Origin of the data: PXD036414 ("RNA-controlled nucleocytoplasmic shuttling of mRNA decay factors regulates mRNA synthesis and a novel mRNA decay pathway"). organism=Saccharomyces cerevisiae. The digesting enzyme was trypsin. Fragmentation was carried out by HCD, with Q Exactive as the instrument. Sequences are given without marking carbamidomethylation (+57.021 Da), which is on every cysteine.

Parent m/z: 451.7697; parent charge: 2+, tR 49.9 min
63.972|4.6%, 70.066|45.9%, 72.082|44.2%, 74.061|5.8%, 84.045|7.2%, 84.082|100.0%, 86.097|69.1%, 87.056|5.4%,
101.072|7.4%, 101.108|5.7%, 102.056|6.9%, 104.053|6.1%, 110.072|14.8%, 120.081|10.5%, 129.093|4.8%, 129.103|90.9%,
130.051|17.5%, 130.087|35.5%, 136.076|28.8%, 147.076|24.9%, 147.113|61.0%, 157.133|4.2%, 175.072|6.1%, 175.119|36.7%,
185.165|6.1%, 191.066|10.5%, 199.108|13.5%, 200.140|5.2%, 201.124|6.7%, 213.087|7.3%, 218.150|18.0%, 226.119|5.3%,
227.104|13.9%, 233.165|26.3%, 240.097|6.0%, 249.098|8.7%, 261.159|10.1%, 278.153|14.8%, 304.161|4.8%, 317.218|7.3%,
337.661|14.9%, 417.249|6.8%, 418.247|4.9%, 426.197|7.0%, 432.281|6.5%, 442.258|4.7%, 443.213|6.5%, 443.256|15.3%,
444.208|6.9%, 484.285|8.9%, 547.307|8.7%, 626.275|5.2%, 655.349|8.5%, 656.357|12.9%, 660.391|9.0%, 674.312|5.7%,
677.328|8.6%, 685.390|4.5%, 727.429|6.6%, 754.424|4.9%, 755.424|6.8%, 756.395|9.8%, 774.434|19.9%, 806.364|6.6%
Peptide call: KNIDTIAK
Certainty: confident, 99%
Next best: none
Mods: none; Molecular formula: C39H71N11O13; Monoisotopic mass: 901.5233 Da; Share of listed intensity explained: 48%; Bond coverage: 6 of 7; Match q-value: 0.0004; Residues whose order the peaks leave open: T5-I6
Explained peaks: imm T (74.061); imm K-NH3 (84.082); imm L/I (86.097); imm N (87.056); a1 (101.108); y1-H2O (129.103); y1-NH3 (130.087); y1 (147.113); y2-H2O (200.140); y2-NH3 (201.124); y2 (218.150); b2-NH3 (226.119); y4 (432.281); p-NH3(2+) (443.256); int NIDT (444.208); y5 (547.307); y6 (660.391); b6 (685.390); y7 (774.434)